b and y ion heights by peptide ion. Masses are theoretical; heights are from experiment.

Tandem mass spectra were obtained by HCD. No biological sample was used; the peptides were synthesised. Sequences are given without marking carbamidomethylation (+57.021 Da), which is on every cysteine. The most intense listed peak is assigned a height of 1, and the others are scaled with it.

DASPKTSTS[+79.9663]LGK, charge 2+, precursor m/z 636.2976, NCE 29
147.1128,0.74 y1
187.0713,0.58 b2
204.1343,0.94 y2
274.1034,0.52 b3
317.2183,0.38 y3
484.2167,0.08 y4
499.7495,1.00 y9 2+
543.2656,0.47 y10 2+
600.2988,0.17 b6
672.2964,0.15 y6
687.3308,0.11 b7
773.3441,0.26 y7
788.3785,0.08 b8
998.4918,0.41 y9
1125.4824,0.08 b11

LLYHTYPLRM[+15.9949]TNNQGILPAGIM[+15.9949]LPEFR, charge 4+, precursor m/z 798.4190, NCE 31
175.1190,0.06 y1
226.1186,0.22 y3 2+
227.1754,0.06 b2
274.6450,0.05 y4 2+
322.1874,0.21 y2
331.1870,0.01 y5 2+
404.7047,0.01 y6 2+
451.2299,0.03 y3
461.2468,0.01 y7 2+
527.2977,0.07 b4
545.2767,0.07 b13 3+
548.2827,0.57 y4
573.8024,0.76 y10 2+
587.9629,0.06 b14 3+
606.9700,0.20 b15 3+
628.3453,0.10 b5
630.3445,0.15 y11 2+
661.3668,0.25 y5
760.3900,0.05 b12 2+
791.4086,0.11 b6
808.4022,0.39 y6
817.4114,0.11 b13 2+
881.4407,0.16 b14 2+
909.9514,1.00 b15 2+
921.4863,0.09 y7
943.9933,0.06 y17 2+
966.4935,0.62 b16 2+
978.5077,0.24 y8
1001.5455,0.03 b8
1023.0355,0.37 b17 2+
1049.5448,0.14 y9
1107.0804,0.02 b19 2+
1135.5912,0.07 b20 2+
1146.5975,0.62 y10
1259.6816,0.06 y11

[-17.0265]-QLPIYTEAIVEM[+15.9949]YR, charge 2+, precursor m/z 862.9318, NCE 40
175.1190,0.24 y1
225.1234,0.05 b2
322.1761,1.00 b3
338.1823,0.17 y2
435.2602,0.42 b4
485.2177,0.11 y3
598.3235,0.11 b5
614.2603,0.15 y4
699.3712,0.03 b6
713.3287,0.22 y5
826.4128,0.12 y6
897.4499,0.16 y7
1026.4924,0.13 y8
1127.5402,0.14 y9
1290.6035,0.08 y10

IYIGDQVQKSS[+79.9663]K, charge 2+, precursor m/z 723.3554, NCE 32
147.1128,0.04 y1
277.1547,1.00 b2
314.1112,0.03 y2
390.2387,0.04 b3
529.2382,0.09 y4
562.2871,0.03 b5
585.2817,0.07 y10 2+
666.8134,0.06 y11 2+
690.3457,0.04 b6
756.3652,0.04 y6
789.4141,0.06 b7
917.4727,0.04 b8
999.4507,0.05 y8
1045.5676,0.03 b9
1056.4722,0.29 y9
1132.5997,0.02 b10
1169.5562,0.18 y10
1332.6195,0.03 y11